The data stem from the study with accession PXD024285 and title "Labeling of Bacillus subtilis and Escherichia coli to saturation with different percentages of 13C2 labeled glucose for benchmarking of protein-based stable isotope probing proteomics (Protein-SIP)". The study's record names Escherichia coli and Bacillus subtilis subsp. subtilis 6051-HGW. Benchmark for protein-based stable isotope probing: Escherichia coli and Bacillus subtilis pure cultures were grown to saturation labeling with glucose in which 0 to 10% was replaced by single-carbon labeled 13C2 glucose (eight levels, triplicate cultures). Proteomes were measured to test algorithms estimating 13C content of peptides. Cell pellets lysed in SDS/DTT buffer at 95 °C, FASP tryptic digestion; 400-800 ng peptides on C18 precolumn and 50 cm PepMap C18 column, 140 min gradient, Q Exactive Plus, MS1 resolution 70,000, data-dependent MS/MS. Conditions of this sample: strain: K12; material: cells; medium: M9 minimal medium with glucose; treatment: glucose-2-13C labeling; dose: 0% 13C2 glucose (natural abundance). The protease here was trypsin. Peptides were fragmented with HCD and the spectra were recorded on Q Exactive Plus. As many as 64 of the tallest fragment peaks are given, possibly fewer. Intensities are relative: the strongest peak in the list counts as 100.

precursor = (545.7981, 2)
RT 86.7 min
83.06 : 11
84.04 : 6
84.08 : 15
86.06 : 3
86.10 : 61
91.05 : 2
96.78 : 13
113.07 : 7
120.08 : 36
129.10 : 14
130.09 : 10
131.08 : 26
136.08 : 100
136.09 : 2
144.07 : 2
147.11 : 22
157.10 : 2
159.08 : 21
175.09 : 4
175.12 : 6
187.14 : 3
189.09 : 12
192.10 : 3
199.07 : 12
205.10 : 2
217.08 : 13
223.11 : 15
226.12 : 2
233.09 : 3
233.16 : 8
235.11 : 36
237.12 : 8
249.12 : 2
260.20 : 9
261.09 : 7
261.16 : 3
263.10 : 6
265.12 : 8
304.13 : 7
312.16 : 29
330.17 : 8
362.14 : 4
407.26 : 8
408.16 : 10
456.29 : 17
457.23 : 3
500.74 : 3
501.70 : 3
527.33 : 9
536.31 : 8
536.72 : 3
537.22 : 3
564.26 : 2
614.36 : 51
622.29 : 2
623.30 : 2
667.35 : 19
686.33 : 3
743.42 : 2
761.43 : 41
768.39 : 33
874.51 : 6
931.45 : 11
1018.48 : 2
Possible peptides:
1. DTLFSAPIAR, probability 99%
Mods: none | Molecular formula: C49H79N13O15 | Calculated monoisotopic mass: 1089.5819 Da | Matched intensity: 38% | Bonds covered: 6 of 9 | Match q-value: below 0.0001 | Protein: Carboxy-S-adenosyl-L-methionine synthase (cmoA, Q8XCH6) | Protein positions: 5-14 | Protein's organism: Escherichia coli | Order not fixed by the main ion series: D1-T2, P7-A9
Peak annotations: [(86.10, "immonium L/I"), (120.08, "immonium F"), (175.12, "y_1"), (189.09, "a_2"), (199.07, "b_2-H2O"), (217.08, "b_2"), (312.16, "b_3-H2O"), (330.17, "b_3"), (456.29, "y_4"), (527.33, "y_5"), (564.26, "b_5"), (614.36, "y_6"), (743.42, "y_7-H2O"), (761.43, "y_7"), (874.51, "y_8")]
Probable co-eluting peptide: ASYTMEFLK (2+), giving y_1 147.11, b_2 159.08, y_2 260.20, y_3 407.26, y_4 536.31, y_5 667.35, y_6 768.39, y_7 931.45